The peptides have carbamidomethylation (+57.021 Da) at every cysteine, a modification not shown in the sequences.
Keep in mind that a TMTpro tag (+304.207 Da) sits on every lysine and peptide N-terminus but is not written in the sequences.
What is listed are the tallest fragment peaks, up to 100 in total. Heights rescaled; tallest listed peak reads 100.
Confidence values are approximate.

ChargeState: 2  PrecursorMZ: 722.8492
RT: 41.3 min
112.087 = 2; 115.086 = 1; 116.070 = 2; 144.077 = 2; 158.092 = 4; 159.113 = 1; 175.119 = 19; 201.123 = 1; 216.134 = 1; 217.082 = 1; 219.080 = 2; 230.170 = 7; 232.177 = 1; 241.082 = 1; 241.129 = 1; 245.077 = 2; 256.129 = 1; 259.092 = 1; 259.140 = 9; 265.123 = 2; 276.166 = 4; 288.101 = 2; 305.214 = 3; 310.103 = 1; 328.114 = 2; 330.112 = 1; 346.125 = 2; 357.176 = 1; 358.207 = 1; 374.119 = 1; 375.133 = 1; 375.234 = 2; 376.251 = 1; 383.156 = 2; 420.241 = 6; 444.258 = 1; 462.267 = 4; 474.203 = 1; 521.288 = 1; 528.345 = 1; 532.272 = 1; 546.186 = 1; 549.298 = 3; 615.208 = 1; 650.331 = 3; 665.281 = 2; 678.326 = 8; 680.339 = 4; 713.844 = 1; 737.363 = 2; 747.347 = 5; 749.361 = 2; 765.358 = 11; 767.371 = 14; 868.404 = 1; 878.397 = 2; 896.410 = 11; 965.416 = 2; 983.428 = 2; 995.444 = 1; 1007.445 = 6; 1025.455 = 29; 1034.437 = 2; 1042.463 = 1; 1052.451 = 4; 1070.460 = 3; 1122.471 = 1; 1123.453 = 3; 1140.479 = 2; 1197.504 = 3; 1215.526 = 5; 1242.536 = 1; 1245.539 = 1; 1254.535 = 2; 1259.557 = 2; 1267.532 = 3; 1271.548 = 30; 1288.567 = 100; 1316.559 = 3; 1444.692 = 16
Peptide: DEESMSSVTR (99%)
Mods: only the fixed ones
Monoisotopic mass: 1443.6836 Da
Precursor error: +0.2 ppm
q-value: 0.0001
Taxon: Mus musculus
Neutral mass: 1443.684 Da
Order not fixed by the main ion series: none
Assigned peaks: 1025.455 = y9, 175.119 = y1, 1444.692 = parent, 767.371 = y7, 765.358 = b4, 259.140 = y2-NH3, 678.326 = b3, 1007.445 = y9-H2O, 420.241 = b1, 747.347 = b4-H2O, 462.267 = y4, 158.092 = y1-NH3, 1052.451 = b7-H2O, 276.166 = y2, 680.339 = y6, 549.298 = y5, 305.214 = intact tag, 1070.460 = b7, 650.331 = a3, 328.114 = EES-H2O internal, 965.416 = b6-H2O, 983.428 = b6, 346.125 = EES internal, 749.361 = y7-H2O, 375.234 = y3, 219.080 = SM internal, 112.087 = imm. R-NH3, 737.363 = a4, 532.272 = y5-NH3, 259.092 = EE internal, 358.207 = y3-NH3, 521.288 = a2, 201.123 = VT internal, 217.082 = ES internal, 713.844 = parent-H2O(2+), 241.082 = EE-H2O internal, 1042.463 = a7, 444.258 = y4-H2O

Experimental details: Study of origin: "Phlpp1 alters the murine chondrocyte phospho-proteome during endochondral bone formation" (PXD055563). Sample source (organism): Mus musculus. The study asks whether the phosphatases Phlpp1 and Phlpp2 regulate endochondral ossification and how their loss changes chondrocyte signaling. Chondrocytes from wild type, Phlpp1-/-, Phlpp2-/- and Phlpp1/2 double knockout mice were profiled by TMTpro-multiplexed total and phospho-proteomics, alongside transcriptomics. Proteins were subjected to digestion with trypsin. These spectra were measured on Orbitrap Fusion Lumos.